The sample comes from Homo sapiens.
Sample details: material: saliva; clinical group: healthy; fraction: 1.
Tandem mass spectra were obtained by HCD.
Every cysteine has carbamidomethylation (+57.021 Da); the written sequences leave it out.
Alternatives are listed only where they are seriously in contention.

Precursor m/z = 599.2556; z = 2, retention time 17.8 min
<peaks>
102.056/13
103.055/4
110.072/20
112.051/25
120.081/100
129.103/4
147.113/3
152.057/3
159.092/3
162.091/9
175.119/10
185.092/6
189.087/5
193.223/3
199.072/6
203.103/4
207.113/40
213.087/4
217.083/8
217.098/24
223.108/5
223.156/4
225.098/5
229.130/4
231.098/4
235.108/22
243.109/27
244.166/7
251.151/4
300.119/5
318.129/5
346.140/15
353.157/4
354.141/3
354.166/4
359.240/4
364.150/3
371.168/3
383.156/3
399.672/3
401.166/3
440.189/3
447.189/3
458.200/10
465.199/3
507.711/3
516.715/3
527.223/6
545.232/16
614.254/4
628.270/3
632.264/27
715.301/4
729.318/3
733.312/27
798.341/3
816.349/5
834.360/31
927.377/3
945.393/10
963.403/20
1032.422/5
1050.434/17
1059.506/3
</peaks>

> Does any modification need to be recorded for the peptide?
Yes, report deamidation on Q3.

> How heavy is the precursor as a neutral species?
Multiplying (m/z − 1.00728) by 2 gives a neutral mass of 1196.497 Da.

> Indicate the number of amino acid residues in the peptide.
A total of 11 residues.

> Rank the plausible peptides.
FSQ(+0.98)TTSSSQHS (high, 99%)

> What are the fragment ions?
110.07  immonium H
120.08  immonium F
185.09  internal TT-H2O
189.09  internal TS
199.07  internal SQ(+0.98)-H2O
203.10  internal TT
207.11  a2+
213.09  internal Q(+0.98)T-H2O
217.08  internal SQ(+0.98)
217.10  b2-H2O+
225.10  y2-H2O+
231.10  internal Q(+0.98)T
235.11  b2+
243.11  y2+
300.12  internal SQ(+0.98)T-H2O
318.13  internal SQ(+0.98)T
346.14  b3-H2O+
353.16  y3-H2O+
354.14  y3-NH3+
364.15  b3+
371.17  y3+
440.19  y4-H2O+
447.19  b4-H2O+
458.20  y4+
465.20  b4+
516.72  y10-H2O++
527.22  y5-H2O+
545.23  y5+
614.25  y6-H2O+
632.26  y6+
715.30  y7-H2O+
733.31  y7+
816.35  y8-H2O+
834.36  y8+
945.39  y9-H2O+
963.40  y9+
1032.42  y10-H2O+
1050.43  y10+

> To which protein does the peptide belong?
Keratin, type II cytoskeletal 2 oral (KRT76, Q01546), residues 625 to 635.

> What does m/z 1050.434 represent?
You are looking at y10+ at m/z 1050.434, which corresponds to the last 10 residues (SQTTSSSQHS), charge 1+.

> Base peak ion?
At m/z 120.081: immonium F, corresponding to the immonium ion of phenylalanine.